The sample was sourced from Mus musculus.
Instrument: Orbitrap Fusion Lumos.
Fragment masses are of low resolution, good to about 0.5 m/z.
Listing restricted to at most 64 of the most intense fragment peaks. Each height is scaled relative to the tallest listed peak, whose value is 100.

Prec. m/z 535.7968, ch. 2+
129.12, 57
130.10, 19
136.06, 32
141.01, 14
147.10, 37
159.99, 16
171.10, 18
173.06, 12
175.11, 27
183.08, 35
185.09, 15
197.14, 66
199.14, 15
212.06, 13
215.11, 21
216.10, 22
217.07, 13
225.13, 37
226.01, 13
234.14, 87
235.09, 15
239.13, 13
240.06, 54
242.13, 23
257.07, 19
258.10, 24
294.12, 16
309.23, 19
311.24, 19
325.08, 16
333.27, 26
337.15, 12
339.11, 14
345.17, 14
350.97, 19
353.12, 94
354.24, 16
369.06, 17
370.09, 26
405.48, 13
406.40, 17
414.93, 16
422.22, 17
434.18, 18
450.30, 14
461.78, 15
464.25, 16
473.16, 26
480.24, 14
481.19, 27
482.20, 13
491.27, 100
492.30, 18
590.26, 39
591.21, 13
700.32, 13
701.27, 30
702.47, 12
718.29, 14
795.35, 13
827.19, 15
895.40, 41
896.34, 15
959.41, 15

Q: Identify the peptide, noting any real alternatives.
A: (-nh3)-QLQQVGTVSK
Assignment confidence: high, 99%

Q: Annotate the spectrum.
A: 129.12 is y1-H2O; 147.10 is y1; 197.14 is a2; 216.10 is y2-H2O; 225.13 is b2; 234.14 is y2; 333.27 is y3; 353.12 is b3; 354.24 is b3 iso1; 434.18 is y4; 464.25 is b4-NH3; 480.24 is y9^2; 481.19 is b4; 491.27 is y5; 492.30 is y5 iso1; 590.26 is y6; 591.21 is y6 iso1; 718.29 is y7; 959.41 is y9